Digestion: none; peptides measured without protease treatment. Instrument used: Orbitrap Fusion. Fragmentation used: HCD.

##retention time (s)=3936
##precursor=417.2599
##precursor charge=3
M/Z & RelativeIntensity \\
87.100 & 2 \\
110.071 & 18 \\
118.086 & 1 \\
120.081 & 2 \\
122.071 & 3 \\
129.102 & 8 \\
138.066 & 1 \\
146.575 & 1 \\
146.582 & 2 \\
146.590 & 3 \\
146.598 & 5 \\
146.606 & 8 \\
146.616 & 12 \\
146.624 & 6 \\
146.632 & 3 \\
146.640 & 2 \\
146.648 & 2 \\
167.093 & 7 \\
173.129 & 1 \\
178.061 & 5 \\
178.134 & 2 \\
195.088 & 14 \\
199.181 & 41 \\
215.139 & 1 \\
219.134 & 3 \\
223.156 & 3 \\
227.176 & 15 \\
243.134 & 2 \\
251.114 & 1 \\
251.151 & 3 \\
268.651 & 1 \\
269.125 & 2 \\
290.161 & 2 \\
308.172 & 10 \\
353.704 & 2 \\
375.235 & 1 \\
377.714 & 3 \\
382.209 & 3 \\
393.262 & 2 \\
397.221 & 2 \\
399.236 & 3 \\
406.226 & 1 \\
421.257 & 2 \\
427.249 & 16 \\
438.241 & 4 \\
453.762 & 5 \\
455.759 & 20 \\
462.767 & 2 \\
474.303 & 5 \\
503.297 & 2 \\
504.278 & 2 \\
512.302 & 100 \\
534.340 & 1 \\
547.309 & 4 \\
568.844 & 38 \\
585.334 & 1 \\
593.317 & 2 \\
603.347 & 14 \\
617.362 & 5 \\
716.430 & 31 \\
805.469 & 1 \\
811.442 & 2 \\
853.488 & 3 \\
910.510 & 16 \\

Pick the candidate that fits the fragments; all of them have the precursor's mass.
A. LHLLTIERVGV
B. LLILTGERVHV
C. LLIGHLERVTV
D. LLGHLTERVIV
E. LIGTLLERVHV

LLIGHLERVTV, listed as C. In terms of matched b and y ions, the counts are 3 for A, 6 for B, 13 for C, 7 for D and 4 for E.

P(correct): 99%
Fragment assignments:
m/z 512.302: y9²⁺
m/z 199.181: a2
m/z 568.844: y10²⁺
m/z 716.430: y6
m/z 455.759: y8²⁺
m/z 110.071: imm. H
m/z 910.510: y8
m/z 427.249: y7²⁺
m/z 227.176: b2
m/z 603.347: y5
m/z 195.088: GH internal
m/z 308.172: IGH internal
m/z 167.093: GH-CO internal
m/z 474.303: y4
m/z 219.134: y2
m/z 853.488: y7
m/z 223.156: HL-CO internal
m/z 399.236: LER internal
m/z 251.151: HL internal
m/z 243.134: LE internal
m/z 503.297: y9-H2O²⁺
m/z 421.257: LIGH internal
m/z 118.086: y1
m/z 534.340: b5
m/z 215.139: LE-CO internal
m/z 585.334: y5-H2O